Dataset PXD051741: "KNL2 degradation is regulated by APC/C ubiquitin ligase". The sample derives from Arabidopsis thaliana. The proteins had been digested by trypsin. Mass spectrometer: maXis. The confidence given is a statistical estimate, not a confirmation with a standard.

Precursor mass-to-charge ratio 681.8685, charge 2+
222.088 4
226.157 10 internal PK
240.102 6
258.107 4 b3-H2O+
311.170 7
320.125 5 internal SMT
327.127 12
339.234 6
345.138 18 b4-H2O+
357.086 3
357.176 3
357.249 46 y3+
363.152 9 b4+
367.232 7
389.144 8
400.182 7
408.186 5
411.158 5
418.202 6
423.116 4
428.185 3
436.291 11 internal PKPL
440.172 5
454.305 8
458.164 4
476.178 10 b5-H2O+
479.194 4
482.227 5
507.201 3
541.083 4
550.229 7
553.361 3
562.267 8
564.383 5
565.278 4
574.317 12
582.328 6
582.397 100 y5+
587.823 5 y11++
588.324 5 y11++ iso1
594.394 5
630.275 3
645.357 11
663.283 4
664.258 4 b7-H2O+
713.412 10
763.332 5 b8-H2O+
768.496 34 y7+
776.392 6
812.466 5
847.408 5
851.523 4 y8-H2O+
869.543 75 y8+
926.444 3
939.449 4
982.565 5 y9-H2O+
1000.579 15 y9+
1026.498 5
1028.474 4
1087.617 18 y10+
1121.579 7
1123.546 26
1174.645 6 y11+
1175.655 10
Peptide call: STSSMTSVPKPLK, probability 99%
Modified residues: none; Chemical formula: C58H103N15O20S; Calculated monoisotopic mass: 1361.7225 Da; Backbone bonds with an ion: 7 of 12; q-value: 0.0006; Termini: one end was not made by the enzyme; Order not shown by the fragments: S1-T2, S7-V8, P9-K10, P11-K13